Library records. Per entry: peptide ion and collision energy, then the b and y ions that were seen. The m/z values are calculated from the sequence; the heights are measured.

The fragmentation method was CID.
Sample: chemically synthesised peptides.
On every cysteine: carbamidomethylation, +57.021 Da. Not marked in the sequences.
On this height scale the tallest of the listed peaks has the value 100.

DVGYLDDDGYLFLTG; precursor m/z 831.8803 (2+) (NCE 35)
m/z 290.17: 14 y(3); m/z 435.19: 21 b(4); m/z 437.24: 21 y(4); m/z 548.27: 36 b(5); m/z 550.32: 29 y(5); m/z 663.30: 7 b(6); m/z 713.39: 14 y(6); m/z 770.41: 14 y(7); m/z 778.33: 21 b(7); m/z 885.44: 7 y(8);
m/z 893.35: 7 b(8); m/z 950.37: 14 b(9); m/z 1113.44: 64 b(10); m/z 1115.49: 21 y(10); m/z 1226.52: 100 b(11); m/z 1228.57: 14 y(11); m/z 1373.59: 86 b(12); m/z 1486.67: 86 b(13)

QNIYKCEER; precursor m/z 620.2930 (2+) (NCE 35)
m/z 175.12: 5 y(1); m/z 243.11: 11 b(2); m/z 304.16: 86 y(2); m/z 356.19: 22 b(3); m/z 361.17: 5 y(5) 2+; m/z 433.20: 13 y(3); m/z 442.70: 14 y(6) 2+; m/z 499.24: 10 y(7) 2+; m/z 519.26: 9 b(4); m/z 533.24: 7 b(8) 2+;
m/z 556.26: 28 y(8) 2+; m/z 593.23: 100 y(4); m/z 647.35: 5 b(5); m/z 721.33: 52 y(5); m/z 807.38: 2 b(6); m/z 884.39: 81 y(6); m/z 936.42: 43 b(7); m/z 997.48: 31 y(7); m/z 1065.47: 8 b(8); m/z 1111.52: 2 y(8)

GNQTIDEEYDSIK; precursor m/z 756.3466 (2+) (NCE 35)
m/z 300.13: 2 b(3); m/z 347.23: 5 y(3); m/z 401.18: 6 b(4); m/z 462.26: 12 y(4); m/z 514.26: 12 b(5); m/z 625.32: 14 y(5); m/z 629.29: 4 b(6); m/z 670.81: 21 y(11) 2+; m/z 727.84: 2 y(12) 2+; m/z 883.40: 16 y(7);
m/z 887.37: 3 b(8); m/z 998.43: 100 y(8); m/z 1050.44: 4 b(9); m/z 1111.52: 32 y(9); m/z 1165.46: 5 b(10); m/z 1212.56: 25 y(10); m/z 1252.50: 1 b(11); m/z 1340.62: 1 y(11); m/z 1365.58: 5 b(12)

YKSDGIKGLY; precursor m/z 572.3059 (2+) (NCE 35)
m/z 182.08: 5 y(1); m/z 276.13: 1 b(5) 2+; m/z 292.17: 24 b(2); m/z 295.17: 1 y(2); m/z 352.19: 2 y(3); m/z 379.20: 4 b(3); m/z 396.72: 2 b(7) 2+; m/z 425.23: 1 b(8) 2+; m/z 426.73: 9 y(8) 2+; m/z 480.28: 10 y(4);
m/z 481.77: 57 b(9) 2+; m/z 490.77: 24 y(9) 2+; m/z 494.22: 16 b(4); m/z 551.25: 3 b(5); m/z 593.37: 2 y(5); m/z 650.39: 19 y(6); m/z 664.33: 11 b(6); m/z 765.41: 12 y(7); m/z 792.43: 14 b(7); m/z 849.45: 3 b(8);
m/z 852.45: 100 y(8); m/z 962.53: 15 b(9); m/z 980.54: 5 y(9)

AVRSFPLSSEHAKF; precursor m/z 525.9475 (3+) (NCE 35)
m/z 166.09: 11 y(1); m/z 183.11: 2 y(3) 2+; m/z 207.63: 2 b(4) 2+; m/z 251.64: 2 y(4) 2+; m/z 281.16: 2 b(5) 2+; m/z 294.18: 4 y(2); m/z 316.16: 19 y(5) 2+; m/z 327.21: 1 b(3); m/z 329.69: 31 b(6) 2+; m/z 359.68: 5 y(6) 2+;
m/z 365.22: 5 y(3); m/z 386.23: 11 b(7) 2+; m/z 403.20: 15 y(7) 2+; m/z 414.25: 2 b(4); m/z 429.75: 7 b(8) 2+; m/z 459.74: 5 y(8) 2+; m/z 473.26: 24 b(9) 2+; m/z 502.28: 13 y(4); m/z 508.26: 31 y(9) 2+; m/z 537.78: 2 b(10) 2+;
m/z 561.31: 20 b(5); m/z 581.80: 4 y(10) 2+; m/z 606.31: 13 b(11) 2+; m/z 625.31: 4 y(11) 2+; m/z 631.32: 8 y(5); m/z 641.83: 21 b(12) 2+; m/z 658.37: 10 b(6); m/z 703.36: 4 y(12) 2+; m/z 705.88: 100 b(13) 2+; m/z 718.35: 11 y(6);
m/z 752.90: 4 y(13) 2+; m/z 771.45: 11 b(7); m/z 805.38: 28 y(7); m/z 858.48: 3 b(8); m/z 918.47: 3 y(8); m/z 1074.56: 3 b(10)

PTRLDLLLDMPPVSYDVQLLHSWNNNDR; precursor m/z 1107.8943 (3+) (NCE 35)
m/z 355.21: 1 b(3); m/z 404.19: 2 y(3); m/z 468.29: 2 b(4); m/z 518.23: 4 y(4); m/z 519.30: 4 b(9) 2+; m/z 521.73: 11 y(8) 2+; m/z 578.27: 4 y(9) 2+; m/z 583.32: 17 b(5); m/z 584.82: 2 b(10) 2+; m/z 632.27: 13 y(5);
m/z 633.35: 6 b(11) 2+; m/z 634.81: 3 y(10) 2+; m/z 681.88: 4 b(12) 2+; m/z 696.40: 4 b(6); m/z 698.84: 3 y(11) 2+; m/z 731.41: 6 b(13) 2+; m/z 748.37: 19 y(12) 2+; m/z 774.93: 3 b(14) 2+; m/z 805.89: 2 y(13) 2+; m/z 809.49: 13 b(7);
m/z 818.35: 25 y(6); m/z 856.46: 3 b(15) 2+; m/z 887.42: 9 y(14) 2+; m/z 905.39: 77 y(7); m/z 913.97: 5 b(16) 2+; m/z 922.57: 15 b(8); m/z 930.93: 7 y(15) 2+; m/z 963.51: 10 b(17) 2+; m/z 980.47: 5 y(16) 2+; m/z 1027.54: 14 b(18) 2+;
m/z 1029.00: 11 y(17) 2+; m/z 1037.60: 100 b(9); m/z 1042.44: 84 y(8); m/z 1077.52: 59 y(18) 2+; m/z 1084.08: 10 b(19) 2+; m/z 1140.62: 8 b(20) 2+; m/z 1143.04: 74 y(19) 2+; m/z 1155.53: 41 y(9); m/z 1168.64: 48 b(10); m/z 1200.56: 8 y(20) 2+;
m/z 1209.15: 34 b(21) 2+; m/z 1252.66: 17 b(22) 2+; m/z 1257.10: 4 y(21) 2+; m/z 1265.69: 4 b(11); m/z 1268.61: 18 y(10); m/z 1313.64: 5 y(22) 2+; m/z 1345.70: 8 b(23) 2+; m/z 1362.74: 3 b(12); m/z 1370.18: 18 y(23) 2+; m/z 1396.67: 14 y(11);
m/z 1402.73: 8 b(24) 2+; m/z 1427.70: 2 y(24) 2+; m/z 1459.75: 4 b(25) 2+; m/z 1461.81: 12 b(13); m/z 1484.24: 5 y(25) 2+; m/z 1495.74: 7 y(12); m/z 1516.77: 3 b(26) 2+; m/z 1548.85: 4 b(14); m/z 1562.29: 2 y(26) 2+; m/z 1574.28: 24 b(27) 2+;
m/z 1610.77: 4 y(13); m/z 1612.81: 2 y(27) 2+; m/z 1711.91: 2 b(15); m/z 1773.83: 3 y(14); m/z 1826.94: 12 b(16); m/z 1860.86: 6 y(15); m/z 1926.00: 3 b(17)

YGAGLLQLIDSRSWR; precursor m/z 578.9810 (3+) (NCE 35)
m/z 221.09: 13 b(2); m/z 292.13: 5 b(3); m/z 346.19: 32 y(5) 2+; m/z 349.15: 2 b(4); m/z 403.70: 6 y(6) 2+; m/z 448.23: 2 y(3); m/z 460.24: 7 y(7) 2+; m/z 462.23: 11 b(5); m/z 516.78: 7 y(8) 2+; m/z 637.35: 66 y(10) 2+;
m/z 691.36: 3 y(5); m/z 693.90: 16 y(11) 2+; m/z 703.38: 1 b(7); m/z 722.41: 60 y(12) 2+; m/z 757.93: 100 y(13) 2+; m/z 786.44: 52 y(14) 2+; m/z 816.46: 1 b(8); m/z 929.55: 1 b(9); m/z 1044.57: 5 b(10)

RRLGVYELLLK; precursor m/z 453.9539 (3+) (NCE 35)
m/z 147.11: 8 y(1); m/z 242.16: 3 b(4) 2+; m/z 260.20: 7 y(2); m/z 373.28: 4 y(3); m/z 389.74: 3 y(6) 2+; m/z 426.29: 4 b(3); m/z 437.75: 28 b(7) 2+; m/z 486.36: 8 y(4); m/z 494.29: 34 b(8) 2+; m/z 550.83: 100 b(9) 2+;
m/z 607.37: 64 b(10) 2+; m/z 615.41: 5 y(5); m/z 778.47: 2 y(6); m/z 987.57: 1 b(8); m/z 1100.66: 1 b(9)

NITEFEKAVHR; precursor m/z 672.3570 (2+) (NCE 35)
m/z 228.13: 8 b(2); m/z 312.18: 11 y(2); m/z 329.18: 5 b(3); m/z 370.21: 2 y(6) 2+; m/z 411.25: 16 y(3); m/z 431.72: 2 b(7) 2+; m/z 443.75: 5 y(7) 2+; m/z 458.22: 8 b(4); m/z 467.24: 3 b(8) 2+; m/z 482.28: 32 y(4);
m/z 508.27: 10 y(8) 2+; m/z 516.77: 6 b(9) 2+; m/z 558.79: 100 y(9) 2+; m/z 585.30: 10 b(10) 2+; m/z 605.29: 13 b(5); m/z 610.38: 41 y(5); m/z 615.34: 19 y(10) 2+; m/z 734.34: 6 b(6); m/z 739.42: 14 y(6); m/z 862.43: 3 b(7);
m/z 886.49: 27 y(7); m/z 933.47: 10 b(8); m/z 1015.53: 17 y(8); m/z 1032.54: 8 b(9); m/z 1116.58: 35 y(9); m/z 1169.59: 14 b(10)

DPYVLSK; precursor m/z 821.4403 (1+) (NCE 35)
m/z 347.23: 7 y(3); m/z 376.15: 7 b(3); m/z 446.30: 5 y(4); m/z 475.22: 9 b(4); m/z 588.30: 11 b(5); m/z 609.36: 4 y(5); m/z 675.33: 6 b(6); m/z 706.41: 100 y(6)

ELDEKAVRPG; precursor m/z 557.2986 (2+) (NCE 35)
m/z 173.09: 10 y(2); m/z 243.13: 2 b(2); m/z 250.15: 2 y(5) 2+; m/z 314.20: 12 y(6) 2+; m/z 329.19: 40 y(3); m/z 358.16: 4 b(3); m/z 378.72: 38 y(7) 2+; m/z 393.21: 4 b(7) 2+; m/z 428.26: 43 y(4); m/z 436.24: 37 y(8) 2+;
m/z 471.26: 33 b(8) 2+; m/z 487.20: 10 b(4); m/z 492.78: 42 y(9) 2+; m/z 499.30: 100 y(5); m/z 519.78: 25 b(9) 2+; m/z 615.30: 3 b(5); m/z 627.39: 43 y(6); m/z 686.34: 9 b(6); m/z 756.44: 31 y(7); m/z 785.40: 16 b(7);
m/z 871.46: 25 y(8); m/z 941.51: 21 b(8)